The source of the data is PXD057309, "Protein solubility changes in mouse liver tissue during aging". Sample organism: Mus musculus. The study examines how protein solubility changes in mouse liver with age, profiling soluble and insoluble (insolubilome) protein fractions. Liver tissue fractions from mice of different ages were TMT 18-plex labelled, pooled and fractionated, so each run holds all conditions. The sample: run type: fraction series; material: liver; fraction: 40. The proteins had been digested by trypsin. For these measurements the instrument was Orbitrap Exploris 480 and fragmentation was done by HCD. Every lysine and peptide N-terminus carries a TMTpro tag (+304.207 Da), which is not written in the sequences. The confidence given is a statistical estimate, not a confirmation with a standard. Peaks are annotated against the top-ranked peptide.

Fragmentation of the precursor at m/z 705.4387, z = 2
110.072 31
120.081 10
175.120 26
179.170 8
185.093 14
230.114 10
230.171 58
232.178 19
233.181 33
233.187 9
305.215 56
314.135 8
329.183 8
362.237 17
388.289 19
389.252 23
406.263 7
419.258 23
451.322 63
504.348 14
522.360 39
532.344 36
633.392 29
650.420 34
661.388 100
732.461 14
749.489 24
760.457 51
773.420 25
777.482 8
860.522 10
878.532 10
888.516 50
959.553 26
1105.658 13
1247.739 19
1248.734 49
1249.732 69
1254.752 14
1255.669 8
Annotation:
  451.322 y(1) +K
  522.360 y(2) +A
  650.420 y(3) +Q
  749.489 y(4) +V
  878.532 y(5) +E
  362.237 b(1) +G
  419.258 b(2) +G
  532.344 b(3) +L
  661.388 b(4) +E
  760.457 b(5) +V
  888.516 b(6) +Q
  959.553 b(7) +A
  633.392 y(3)-NH3
  732.461 y(4)-NH3
  860.522 y(5)-H2O
  504.348 a(3)
  305.215 whole tag
Hits:
#1 GGLEVQAK [confident, 99%]
Mods: only the fixed ones
Formula: C50[13C]14H110N12[15N]4O18
Precursor error: +6.6 ppm
Explained intensity: 55%
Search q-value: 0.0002
Source protein: Ribosome biogenesis protein BRX1 homolog (Brix1, Q9DCA5)
Location: 10-17
Neutral mass: 1408.863 Da